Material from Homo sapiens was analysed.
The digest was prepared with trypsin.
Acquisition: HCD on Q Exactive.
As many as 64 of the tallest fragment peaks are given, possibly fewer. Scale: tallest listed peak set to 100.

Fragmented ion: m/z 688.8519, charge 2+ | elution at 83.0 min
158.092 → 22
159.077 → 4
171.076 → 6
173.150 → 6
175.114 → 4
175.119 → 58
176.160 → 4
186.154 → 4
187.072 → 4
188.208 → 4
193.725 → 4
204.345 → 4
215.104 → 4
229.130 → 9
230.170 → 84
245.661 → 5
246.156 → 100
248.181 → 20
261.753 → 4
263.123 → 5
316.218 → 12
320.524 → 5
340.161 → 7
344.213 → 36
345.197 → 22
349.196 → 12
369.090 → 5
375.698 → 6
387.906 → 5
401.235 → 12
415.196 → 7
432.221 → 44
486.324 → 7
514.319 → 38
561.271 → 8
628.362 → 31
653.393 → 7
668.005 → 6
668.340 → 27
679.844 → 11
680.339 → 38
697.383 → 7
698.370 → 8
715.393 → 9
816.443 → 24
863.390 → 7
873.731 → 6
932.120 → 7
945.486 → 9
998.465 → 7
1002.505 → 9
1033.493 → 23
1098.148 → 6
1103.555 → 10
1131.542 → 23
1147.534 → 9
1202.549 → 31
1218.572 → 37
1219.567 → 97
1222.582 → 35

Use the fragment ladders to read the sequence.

Charge 2+ and m/z 688.8519 put the neutral mass of the precursor at 1375.689 Da.

y ladder, starting at 19.018 for water plus a proton, read from the C-terminus:
y1 175.119: +156.101 = R
y2 246.156: +71.037 = A
y(n) 432.221: +186.065 = perhaps W, or A + D, or E + G (order unknown)
y(n) 863.390: +431.169 = a stretch of undetermined residues
y(n) 1033.493: +170.103 = perhaps A + V, or G + L/I (order unknown)
Taking the last y ion from MH+ leaves 343.20 = N with the terminal +229.16

b-ion ladder, read starting at the N-terminus, from a single proton (1.007):
b1 344.213: +343.206 = N with the terminal +229.16
b2 401.235: +57.022 = G
b3 514.319: +113.084 = L/I
b4 628.362: +114.043 = N
b5 715.393: +87.031 = S
b6 816.443: +101.050 = T
b7 945.486: +129.043 = E
b8 1002.505: +57.019 = G
b9 1131.542: +129.037 = E
What remains between the final b ion and the whole peptide (MH+, less water)? 227.14 = perhaps A + R, or L/I + N, or Q + V (order unknown)

[TMT6plex]-NGLNSTEGEAR matches; calculated mass 1375.689 Da. The masses do not tell L from I, so that choice is not read from the ladders.

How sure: 0.99
Fragment assignments: 175.119 is y1, 246.156 is y2, 432.221 is y4, 863.390 is y8, 1033.493 is y10, 344.213 is b1, 401.235 is b2, 514.319 is b3, 628.362 is b4, 715.393 is b5, 816.443 is b6, 945.486 is b7, 1002.505 is b8, 1131.542 is b9, 158.092 is y1-17, 229.130 is y2-17, 415.196 is y4-17, 697.383 is b5-18, 698.370 is b5-17, 316.218 is a1, 486.324 is a3, 1103.555 is a9, 679.844 is p-18^2, 680.339 is p-17^2, 159.077 is int(EG-28), 187.072 is int(EG), 230.170 is tag ion